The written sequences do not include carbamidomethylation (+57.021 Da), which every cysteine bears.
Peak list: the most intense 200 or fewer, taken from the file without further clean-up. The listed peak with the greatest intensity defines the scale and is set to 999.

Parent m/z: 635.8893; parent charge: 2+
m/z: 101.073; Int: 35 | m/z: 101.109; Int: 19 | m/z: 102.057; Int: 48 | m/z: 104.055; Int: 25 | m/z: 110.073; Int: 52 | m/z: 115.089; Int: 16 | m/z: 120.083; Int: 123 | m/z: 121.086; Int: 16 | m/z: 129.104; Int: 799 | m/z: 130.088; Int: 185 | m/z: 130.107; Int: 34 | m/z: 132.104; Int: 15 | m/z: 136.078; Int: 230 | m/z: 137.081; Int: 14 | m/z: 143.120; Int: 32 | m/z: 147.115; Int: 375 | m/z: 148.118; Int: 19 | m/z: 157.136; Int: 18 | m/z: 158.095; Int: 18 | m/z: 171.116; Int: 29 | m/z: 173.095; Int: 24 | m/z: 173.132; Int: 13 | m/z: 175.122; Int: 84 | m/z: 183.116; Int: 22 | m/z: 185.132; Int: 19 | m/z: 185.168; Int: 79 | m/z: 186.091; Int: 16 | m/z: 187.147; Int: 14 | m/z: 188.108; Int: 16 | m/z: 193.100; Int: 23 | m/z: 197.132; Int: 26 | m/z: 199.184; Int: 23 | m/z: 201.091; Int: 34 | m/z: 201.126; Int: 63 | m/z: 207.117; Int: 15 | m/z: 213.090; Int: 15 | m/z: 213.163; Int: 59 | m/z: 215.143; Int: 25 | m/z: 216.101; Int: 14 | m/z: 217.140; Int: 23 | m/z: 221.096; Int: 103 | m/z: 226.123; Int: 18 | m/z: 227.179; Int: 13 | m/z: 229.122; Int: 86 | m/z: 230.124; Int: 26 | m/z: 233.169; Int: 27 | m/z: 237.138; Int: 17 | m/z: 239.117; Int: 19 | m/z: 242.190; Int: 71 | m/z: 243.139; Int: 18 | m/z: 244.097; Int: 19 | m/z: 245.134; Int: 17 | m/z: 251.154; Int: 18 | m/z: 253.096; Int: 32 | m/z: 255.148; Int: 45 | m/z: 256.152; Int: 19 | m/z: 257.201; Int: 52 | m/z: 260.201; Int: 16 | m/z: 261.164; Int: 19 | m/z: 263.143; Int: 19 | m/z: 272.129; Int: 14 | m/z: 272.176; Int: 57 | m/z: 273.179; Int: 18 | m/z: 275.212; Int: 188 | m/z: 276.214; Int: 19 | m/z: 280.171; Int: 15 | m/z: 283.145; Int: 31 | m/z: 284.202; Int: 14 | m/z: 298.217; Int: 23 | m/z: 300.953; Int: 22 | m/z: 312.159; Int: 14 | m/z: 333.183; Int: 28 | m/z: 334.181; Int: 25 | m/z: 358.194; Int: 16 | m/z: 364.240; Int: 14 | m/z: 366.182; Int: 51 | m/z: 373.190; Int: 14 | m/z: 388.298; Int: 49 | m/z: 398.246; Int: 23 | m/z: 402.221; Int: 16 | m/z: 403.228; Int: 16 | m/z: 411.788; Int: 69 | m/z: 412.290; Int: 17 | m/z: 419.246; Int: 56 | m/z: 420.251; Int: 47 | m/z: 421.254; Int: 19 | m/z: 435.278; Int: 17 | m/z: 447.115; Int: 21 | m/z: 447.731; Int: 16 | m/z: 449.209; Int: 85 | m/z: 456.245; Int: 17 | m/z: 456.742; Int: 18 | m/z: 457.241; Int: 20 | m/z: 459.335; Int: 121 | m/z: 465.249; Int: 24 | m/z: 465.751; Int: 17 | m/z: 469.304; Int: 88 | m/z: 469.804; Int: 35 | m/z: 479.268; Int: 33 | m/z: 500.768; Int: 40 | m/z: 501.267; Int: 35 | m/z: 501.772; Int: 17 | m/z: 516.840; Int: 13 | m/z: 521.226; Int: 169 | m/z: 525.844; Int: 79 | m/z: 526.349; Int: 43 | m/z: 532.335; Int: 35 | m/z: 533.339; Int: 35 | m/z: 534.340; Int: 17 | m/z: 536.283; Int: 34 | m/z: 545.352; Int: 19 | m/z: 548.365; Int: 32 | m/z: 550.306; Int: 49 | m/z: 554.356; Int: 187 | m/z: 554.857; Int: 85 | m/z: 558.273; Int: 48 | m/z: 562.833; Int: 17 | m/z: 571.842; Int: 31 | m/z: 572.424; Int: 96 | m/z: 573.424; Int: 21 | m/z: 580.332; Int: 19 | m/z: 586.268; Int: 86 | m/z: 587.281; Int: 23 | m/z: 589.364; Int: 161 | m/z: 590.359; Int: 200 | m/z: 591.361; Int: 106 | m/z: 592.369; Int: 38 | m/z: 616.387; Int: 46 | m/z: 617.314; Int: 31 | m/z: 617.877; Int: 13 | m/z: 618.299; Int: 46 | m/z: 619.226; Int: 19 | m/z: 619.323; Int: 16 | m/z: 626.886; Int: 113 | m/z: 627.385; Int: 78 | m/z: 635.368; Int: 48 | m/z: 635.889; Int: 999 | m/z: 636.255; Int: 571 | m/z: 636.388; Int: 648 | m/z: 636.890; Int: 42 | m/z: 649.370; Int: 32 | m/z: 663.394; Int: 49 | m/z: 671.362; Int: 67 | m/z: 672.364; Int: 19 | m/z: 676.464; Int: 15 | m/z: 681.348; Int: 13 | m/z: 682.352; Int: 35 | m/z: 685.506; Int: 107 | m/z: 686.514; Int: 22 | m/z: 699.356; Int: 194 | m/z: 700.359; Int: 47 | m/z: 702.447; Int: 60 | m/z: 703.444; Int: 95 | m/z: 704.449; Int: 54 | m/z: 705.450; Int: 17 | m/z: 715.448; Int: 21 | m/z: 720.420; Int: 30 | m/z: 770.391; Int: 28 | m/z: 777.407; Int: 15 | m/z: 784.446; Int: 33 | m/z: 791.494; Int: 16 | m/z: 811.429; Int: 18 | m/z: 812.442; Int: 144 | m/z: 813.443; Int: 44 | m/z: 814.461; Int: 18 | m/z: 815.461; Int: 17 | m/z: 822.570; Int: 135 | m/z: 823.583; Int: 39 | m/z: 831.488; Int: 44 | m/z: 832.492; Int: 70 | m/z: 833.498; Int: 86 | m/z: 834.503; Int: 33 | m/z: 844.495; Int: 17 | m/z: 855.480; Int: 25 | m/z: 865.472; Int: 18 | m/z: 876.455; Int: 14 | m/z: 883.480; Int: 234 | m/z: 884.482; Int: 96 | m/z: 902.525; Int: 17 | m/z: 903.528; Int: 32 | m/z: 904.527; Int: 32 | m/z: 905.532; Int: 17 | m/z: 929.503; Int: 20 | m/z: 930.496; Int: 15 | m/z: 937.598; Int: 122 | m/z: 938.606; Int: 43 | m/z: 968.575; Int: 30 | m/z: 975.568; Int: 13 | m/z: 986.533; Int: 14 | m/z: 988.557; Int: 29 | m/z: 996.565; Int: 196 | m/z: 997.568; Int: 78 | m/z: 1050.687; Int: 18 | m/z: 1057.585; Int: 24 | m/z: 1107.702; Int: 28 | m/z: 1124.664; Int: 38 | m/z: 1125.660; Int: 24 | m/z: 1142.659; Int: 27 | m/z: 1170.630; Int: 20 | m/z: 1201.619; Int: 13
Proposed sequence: YGIDHLIALKK
Est. probability: 99%
Modifications: none
Molecular formula: C60H99N15O15
Monoisotopic mass: 1269.7445 Da
Backbone bonds with an ion: 10 of 10
Neutral mass: 1269.764 Da
Annotated peaks:
101.109 imm. K
110.073 imm. H
129.104 y1-H2O
130.088 y1-NH3
130.107 y1-H2O M+1
136.078 imm. Y
137.081 imm. Y M+1
143.120 int(GI-CO)
147.115 y1
148.118 y1 M+1
157.136 int(IA-CO)
171.116 int(GI)
185.132 int(IA)
193.100 a2
199.184 int(LI-CO)
201.126 int(ID-CO)
221.096 b2
227.179 int(LI)
229.122 int(ID)
230.124 int(ID) M+1
242.190 int(LK)
251.154 int(HL)
253.096 int(DH)
257.201 y2-H2O
275.212 y2
276.214 y2 M+1
298.217 int(LIA)
334.181 b3
364.240 int(HLI)
366.182 int(IDH)
388.298 y3
411.788 y7²⁺
412.290 y7²⁺ M+1
435.278 int(HLIA)
449.209 b4
459.335 y4
469.304 y8²⁺
469.804 y8²⁺ M+1
479.268 int(IDHL)
516.840 y9-H2O²⁺
525.844 y9²⁺
526.349 y9²⁺ M+1
545.352 y10-H2O²⁺
554.356 y10²⁺
554.857 y10²⁺ M+1
558.273 a5
562.833 b10²⁺
572.424 y5
573.424 y5 M+1
586.268 b5
626.886 precursor-H2O²⁺
627.385 precursor-H2O²⁺ M+1
635.889 precursor²⁺
636.388 precursor²⁺ M+1
636.890 precursor²⁺ M+2
671.362 a6
672.364 a6 M+1
681.348 b6-H2O
685.506 y6
686.514 y6 M+1
699.356 b6
700.359 b6 M+1
784.446 a7
812.442 b7
813.443 b7 M+1
822.570 y7
855.480 a8
865.472 b8-H2O
883.480 b8
884.482 b8 M+1
937.598 y8
938.606 y8 M+1
968.575 a9
996.565 b9
997.568 b9 M+1
1050.687 y9
1107.702 y10
1124.664 b10
1125.660 b10 M+1

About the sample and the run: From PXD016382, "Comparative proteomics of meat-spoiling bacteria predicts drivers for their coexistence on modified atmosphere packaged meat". Sample details: material: bacterial cells; medium: meat simulation medium; time: exponential growth phase. The protease used was trypsin. The mass spectrometer used was Q Exactive HF-X, with HCD as the fragmentation method.